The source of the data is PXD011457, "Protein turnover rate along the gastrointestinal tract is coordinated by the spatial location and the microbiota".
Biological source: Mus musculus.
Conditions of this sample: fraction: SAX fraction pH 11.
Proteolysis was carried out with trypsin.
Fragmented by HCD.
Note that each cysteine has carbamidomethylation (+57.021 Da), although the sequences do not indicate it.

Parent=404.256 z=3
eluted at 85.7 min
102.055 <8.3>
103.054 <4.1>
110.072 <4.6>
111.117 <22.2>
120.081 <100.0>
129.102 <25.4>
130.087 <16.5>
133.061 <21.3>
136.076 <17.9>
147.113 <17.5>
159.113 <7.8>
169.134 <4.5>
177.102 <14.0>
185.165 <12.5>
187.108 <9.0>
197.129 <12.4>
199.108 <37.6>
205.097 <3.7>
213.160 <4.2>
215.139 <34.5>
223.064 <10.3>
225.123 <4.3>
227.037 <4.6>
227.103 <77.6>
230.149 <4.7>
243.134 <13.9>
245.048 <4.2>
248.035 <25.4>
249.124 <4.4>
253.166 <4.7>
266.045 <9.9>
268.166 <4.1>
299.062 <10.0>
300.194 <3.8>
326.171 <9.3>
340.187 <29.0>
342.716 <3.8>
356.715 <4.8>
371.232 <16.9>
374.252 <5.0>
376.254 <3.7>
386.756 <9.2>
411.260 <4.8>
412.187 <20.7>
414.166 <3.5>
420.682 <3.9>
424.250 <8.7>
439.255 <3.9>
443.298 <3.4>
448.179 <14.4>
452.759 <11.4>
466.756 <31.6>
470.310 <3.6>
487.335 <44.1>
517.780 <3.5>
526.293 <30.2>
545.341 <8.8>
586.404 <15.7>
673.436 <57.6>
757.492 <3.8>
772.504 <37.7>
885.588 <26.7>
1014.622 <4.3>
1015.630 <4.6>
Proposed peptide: VPEIVSVLRAK (99%)
PTMs: none | Elemental formula: C55H99N15O15 | Theoretical neutral mass: 1209.7445 Da | Cleavages seen: 9 of 10 | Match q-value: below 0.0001 | Organism: Mus musculus | Precursor neutral mass: 1209.746 Da | Residues whose order the peaks leave open: R9-A10
Explained peaks: 147.113: y1 | 374.252: y3 | 487.335: y4 | 586.404: y5 | 673.436: y6 | 772.504: y7 | 386.756: y7^2 | 885.588: y8 | 443.298: y8^2 | 1014.622: y9 | 371.232: y10^3 | 197.129: b2 | 326.171: b3 | 439.255: b4 | 129.102: y1-18 | 130.087: y1-17 | 470.310: y4-17 | 169.134: a2 | 411.260: a4 | 300.194: int. IVS | 340.187: int. PEI | 102.055: imm. E | 1015.630: y9 M+1